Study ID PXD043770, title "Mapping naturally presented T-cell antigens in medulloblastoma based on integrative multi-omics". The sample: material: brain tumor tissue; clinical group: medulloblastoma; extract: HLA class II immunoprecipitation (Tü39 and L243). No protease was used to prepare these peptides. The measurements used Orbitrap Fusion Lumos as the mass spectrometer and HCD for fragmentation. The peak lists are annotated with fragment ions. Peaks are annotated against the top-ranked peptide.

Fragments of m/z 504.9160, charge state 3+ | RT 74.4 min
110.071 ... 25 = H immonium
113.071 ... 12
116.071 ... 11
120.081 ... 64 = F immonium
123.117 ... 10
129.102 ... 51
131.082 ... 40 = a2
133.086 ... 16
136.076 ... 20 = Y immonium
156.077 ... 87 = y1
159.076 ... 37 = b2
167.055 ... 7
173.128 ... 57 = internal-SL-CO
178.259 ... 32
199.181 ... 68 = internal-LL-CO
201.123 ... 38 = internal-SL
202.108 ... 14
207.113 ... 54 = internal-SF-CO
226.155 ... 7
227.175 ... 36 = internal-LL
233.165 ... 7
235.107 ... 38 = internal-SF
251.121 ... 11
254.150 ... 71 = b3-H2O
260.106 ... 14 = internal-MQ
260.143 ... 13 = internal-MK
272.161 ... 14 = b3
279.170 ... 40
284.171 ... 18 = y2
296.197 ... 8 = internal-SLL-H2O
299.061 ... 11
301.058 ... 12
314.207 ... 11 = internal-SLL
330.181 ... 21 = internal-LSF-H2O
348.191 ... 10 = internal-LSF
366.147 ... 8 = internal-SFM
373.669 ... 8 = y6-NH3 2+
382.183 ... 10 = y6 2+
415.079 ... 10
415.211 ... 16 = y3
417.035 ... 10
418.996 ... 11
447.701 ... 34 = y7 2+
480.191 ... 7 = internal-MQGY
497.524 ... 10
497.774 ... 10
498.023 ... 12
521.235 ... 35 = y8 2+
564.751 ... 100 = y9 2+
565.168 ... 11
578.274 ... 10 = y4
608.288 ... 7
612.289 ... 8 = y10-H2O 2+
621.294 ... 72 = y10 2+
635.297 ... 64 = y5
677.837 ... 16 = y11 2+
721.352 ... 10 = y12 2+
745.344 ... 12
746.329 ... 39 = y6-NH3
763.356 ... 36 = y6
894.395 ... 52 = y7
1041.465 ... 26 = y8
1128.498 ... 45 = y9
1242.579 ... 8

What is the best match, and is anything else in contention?
ASLLSFMQGYMKH [99%]

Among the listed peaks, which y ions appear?
y1, y2, y3, y4, y5, y6, y7, y8, y9, y10, y11 and y12.

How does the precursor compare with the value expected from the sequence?
Error -0.2 ppm vs. calculated m/z 504.9161.